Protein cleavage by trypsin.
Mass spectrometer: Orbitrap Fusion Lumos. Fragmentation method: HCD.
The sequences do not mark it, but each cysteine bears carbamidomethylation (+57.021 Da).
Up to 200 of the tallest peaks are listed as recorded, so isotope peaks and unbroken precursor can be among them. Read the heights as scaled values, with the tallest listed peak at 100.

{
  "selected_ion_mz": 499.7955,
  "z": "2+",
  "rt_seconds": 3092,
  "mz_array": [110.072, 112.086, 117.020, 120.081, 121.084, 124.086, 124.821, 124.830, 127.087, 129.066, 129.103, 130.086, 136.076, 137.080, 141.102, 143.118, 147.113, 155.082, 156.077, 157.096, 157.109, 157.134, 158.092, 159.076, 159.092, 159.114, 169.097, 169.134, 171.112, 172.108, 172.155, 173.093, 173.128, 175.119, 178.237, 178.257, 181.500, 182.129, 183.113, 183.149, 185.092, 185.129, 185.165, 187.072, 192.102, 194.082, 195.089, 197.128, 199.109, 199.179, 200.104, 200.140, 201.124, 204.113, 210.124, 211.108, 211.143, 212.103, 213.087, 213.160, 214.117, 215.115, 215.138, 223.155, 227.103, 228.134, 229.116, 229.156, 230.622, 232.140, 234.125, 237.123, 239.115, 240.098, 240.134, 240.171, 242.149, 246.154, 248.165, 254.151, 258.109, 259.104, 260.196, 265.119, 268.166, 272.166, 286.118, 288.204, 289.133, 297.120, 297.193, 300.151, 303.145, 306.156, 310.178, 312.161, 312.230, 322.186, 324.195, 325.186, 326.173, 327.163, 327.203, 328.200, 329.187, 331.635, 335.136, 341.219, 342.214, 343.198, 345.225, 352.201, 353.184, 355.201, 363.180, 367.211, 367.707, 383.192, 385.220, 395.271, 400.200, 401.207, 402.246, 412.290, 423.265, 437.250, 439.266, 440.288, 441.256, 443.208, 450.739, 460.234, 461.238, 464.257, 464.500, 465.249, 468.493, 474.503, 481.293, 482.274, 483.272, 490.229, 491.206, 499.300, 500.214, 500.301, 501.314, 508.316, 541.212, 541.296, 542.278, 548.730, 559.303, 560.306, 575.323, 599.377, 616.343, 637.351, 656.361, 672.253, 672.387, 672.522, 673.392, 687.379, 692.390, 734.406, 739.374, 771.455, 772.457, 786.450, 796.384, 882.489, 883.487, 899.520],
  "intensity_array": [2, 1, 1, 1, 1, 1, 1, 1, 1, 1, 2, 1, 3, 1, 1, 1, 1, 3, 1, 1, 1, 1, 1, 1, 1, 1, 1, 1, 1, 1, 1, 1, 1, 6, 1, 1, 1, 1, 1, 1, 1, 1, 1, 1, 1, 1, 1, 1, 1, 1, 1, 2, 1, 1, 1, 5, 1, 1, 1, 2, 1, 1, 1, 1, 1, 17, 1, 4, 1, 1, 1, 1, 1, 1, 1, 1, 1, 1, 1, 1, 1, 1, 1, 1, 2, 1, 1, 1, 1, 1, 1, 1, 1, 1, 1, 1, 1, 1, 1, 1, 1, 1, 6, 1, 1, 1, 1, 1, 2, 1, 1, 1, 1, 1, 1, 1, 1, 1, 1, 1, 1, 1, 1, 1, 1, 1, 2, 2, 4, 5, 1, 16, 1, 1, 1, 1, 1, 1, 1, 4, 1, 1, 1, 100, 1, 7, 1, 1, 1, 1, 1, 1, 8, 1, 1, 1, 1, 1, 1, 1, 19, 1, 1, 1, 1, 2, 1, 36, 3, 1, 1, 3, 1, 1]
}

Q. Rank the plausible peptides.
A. VQVLVPGMR, probability 99%

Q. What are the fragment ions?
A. 112.09 R-NH3 immonium, 127.09 PG-CO internal, 155.08 PG internal, 157.11 y1-H2O, 158.09 y1-NH3, 169.13 VP-CO internal, 175.12 y1, 185.17 VL-CO internal, 197.13 VP internal, 200.14 a2, 210.12 b2-H2O, 211.11 b2-NH3, 213.16 VL internal, 228.13 b2, 230.62 y4(2+), 254.15 VPG internal, 289.13 y2-NH3, 306.16 y2, 310.18 b3-NH3, 312.23 VLV internal, 327.20 b3, 341.22 QVL internal, 363.18 y3, 412.29 a4, 423.27 b4-NH3, 440.29 b4, 443.21 y4-NH3, 460.23 y4, 461.24 y4+i, 542.28 y5-NH3, 559.30 y5, 560.31 y5+i, 672.39 y6, 673.39 y6+i, 771.46 y7, 772.46 y7+i, 882.49 y8-NH3, 883.49 y8-NH3+i, 899.52 y8

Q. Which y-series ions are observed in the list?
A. y1, y2, y3, y4, y5, y6, y7 and y8.

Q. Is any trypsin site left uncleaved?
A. No site was missed.

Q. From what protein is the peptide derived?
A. Phosphate propanoyltransferase (Moth_0864, Q2RK58), residues 150 to 158 (not unique: other genes encoding it, 1).